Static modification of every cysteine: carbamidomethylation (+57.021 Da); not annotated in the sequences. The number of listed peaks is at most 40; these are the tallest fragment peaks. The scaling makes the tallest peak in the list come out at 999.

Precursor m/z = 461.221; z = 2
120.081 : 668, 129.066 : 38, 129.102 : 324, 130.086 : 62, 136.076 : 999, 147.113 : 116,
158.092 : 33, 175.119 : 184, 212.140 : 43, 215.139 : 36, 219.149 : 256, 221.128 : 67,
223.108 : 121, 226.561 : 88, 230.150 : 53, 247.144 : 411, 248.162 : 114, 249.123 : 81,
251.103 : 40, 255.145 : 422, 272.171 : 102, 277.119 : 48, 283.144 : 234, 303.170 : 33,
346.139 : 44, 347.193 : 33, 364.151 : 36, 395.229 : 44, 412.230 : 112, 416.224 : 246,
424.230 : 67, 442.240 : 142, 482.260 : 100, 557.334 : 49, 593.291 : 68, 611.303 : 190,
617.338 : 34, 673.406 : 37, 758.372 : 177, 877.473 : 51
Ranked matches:
1. YFESFTK [firm]
Calculated mass: 920.4280 Da
Matched intensity: 57%
Bonds covered: 6 of 6
Organism: Fervidobacterium pennivorans
Observed mass: 920.427 Da
Peak labels:
* 120.081 = imm(F)
* 129.102 = y1-H2O
* 130.086 = y1-NH3
* 136.076 = imm(Y)
* 147.113 = y1
* 221.128 = int(FT-CO)
* 230.150 = y2-H2O
* 248.162 = y2
* 249.123 = int(FT)
* 277.119 = int(FE)
* 283.144 = a2
* 346.139 = int(FES-H2O)
* 364.151 = int(FES)
* 395.229 = y3
* 482.260 = y4
* 593.291 = y5-H2O
* 611.303 = y5
* 758.372 = y6

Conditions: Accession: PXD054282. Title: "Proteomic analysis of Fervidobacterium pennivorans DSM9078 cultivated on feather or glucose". Sample source (organism): Fervidobacterium pennivorans DSM 9078. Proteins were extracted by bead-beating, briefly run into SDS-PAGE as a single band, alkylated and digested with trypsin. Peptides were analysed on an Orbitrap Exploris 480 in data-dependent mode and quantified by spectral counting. Conditions of this sample: strain: DSM 9078; genome: CP003260. Enzymatic digestion was performed using trypsin. Tandem mass spectra were obtained on Orbitrap Exploris 480.